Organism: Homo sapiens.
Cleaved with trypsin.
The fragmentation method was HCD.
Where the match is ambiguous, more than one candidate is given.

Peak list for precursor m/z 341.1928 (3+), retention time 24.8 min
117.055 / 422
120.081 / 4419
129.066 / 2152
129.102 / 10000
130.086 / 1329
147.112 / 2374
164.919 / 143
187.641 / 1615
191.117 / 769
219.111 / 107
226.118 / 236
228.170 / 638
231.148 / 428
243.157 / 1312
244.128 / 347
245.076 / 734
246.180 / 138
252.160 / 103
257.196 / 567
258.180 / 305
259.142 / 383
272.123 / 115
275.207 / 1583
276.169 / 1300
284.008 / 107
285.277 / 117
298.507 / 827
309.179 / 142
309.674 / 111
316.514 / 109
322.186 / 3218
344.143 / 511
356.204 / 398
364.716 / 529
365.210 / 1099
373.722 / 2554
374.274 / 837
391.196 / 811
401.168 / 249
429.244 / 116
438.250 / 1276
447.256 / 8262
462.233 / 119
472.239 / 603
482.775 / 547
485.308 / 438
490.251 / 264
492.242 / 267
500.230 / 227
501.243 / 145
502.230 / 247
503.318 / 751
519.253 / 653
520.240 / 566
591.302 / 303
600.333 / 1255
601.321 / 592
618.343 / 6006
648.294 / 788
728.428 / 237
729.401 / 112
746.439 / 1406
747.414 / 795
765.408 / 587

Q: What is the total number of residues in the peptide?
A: Length: 9 residues.

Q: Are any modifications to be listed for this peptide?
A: No, none to report.

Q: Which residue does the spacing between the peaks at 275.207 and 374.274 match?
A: The gap equals 99.067 and corresponds to valine (V), which has a residue mass of 99.068.

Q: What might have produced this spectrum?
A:
  GAFKDEVKK [0.99]

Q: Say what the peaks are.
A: 120.081 -> F immonium, 129.066 -> b2, 129.102 -> y1-H2O, 130.086 -> y1-NH3, 147.112 -> y1, 187.641 -> y3(2+), 191.117 -> internal-AF-CO, 219.111 -> internal-AF, 228.170 -> internal-VK, 243.157 -> y4-H2O(2+), 244.128 -> internal-KD, 245.076 -> internal-DE, 252.160 -> y4(2+), 257.196 -> y2-H2O, 258.180 -> y2-NH3, 275.207 -> y2, 276.169 -> internal-FK, 298.507 -> y7(3+), 309.674 -> y5(2+), 322.186 -> y8(3+), 344.143 -> internal-DEV, 364.716 -> y6-H2O(2+), 365.210 -> y6-NH3(2+), 373.722 -> y6(2+), 374.274 -> y3, 391.196 -> internal-FKD, 438.250 -> y7-H2O(2+), 447.256 -> y7(2+), 462.233 -> internal-AFKD, 472.239 -> internal-KDEV, 482.775 -> y8(2+), 485.308 -> y4-H2O, 501.243 -> b5-H2O, 502.230 -> b5-NH3, 503.318 -> y4, 519.253 -> b5, 520.240 -> internal-FKDE, 600.333 -> y5-H2O, 601.321 -> y5-NH3, 618.343 -> y5, 648.294 -> b6, 728.428 -> y6-H2O, 746.439 -> y6